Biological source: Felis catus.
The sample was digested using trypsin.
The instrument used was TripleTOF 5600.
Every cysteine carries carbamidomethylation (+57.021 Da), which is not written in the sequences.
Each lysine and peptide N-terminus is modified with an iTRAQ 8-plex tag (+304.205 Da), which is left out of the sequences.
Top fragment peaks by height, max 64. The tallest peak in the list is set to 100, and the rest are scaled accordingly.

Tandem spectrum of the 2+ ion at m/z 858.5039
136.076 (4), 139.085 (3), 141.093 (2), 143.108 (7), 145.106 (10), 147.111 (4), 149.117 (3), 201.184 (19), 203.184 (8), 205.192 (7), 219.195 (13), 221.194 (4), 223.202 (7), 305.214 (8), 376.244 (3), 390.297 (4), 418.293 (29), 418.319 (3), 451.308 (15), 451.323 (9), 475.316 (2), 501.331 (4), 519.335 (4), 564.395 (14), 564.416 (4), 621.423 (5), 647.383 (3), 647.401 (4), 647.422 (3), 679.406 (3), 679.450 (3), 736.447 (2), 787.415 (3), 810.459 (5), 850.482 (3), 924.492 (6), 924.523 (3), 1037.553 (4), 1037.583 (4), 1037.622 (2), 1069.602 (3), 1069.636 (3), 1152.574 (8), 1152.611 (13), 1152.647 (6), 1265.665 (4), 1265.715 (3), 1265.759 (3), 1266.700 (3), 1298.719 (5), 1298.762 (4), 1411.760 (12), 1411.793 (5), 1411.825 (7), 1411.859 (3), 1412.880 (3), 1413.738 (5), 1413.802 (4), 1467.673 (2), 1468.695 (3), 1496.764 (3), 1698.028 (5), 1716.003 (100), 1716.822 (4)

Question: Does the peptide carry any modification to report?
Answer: None to report.

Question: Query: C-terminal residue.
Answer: Lysine (K)

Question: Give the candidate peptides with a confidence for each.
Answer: LTQYNIDIK
Assignment confidence: 0.99

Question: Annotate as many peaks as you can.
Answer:
136.08	immonium Y
390.30	a1
418.29	b1
451.32	y1
501.33	b2-H2O
519.34	b2
564.40	y2
647.40	b3
810.46	b4
924.52	b5
1037.58	b6
1069.64	y6
1152.61	b7
1265.72	b8
1298.72	y8
1716.00	precursor

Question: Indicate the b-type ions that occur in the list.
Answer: b1, b2, b3, b4, b5, b6, b7 and b8.

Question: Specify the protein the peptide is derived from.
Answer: Inter-alpha-trypsin inhibitor heavy chain H1 (ITIH1, A0ABI8AD18), residues 171 to 179.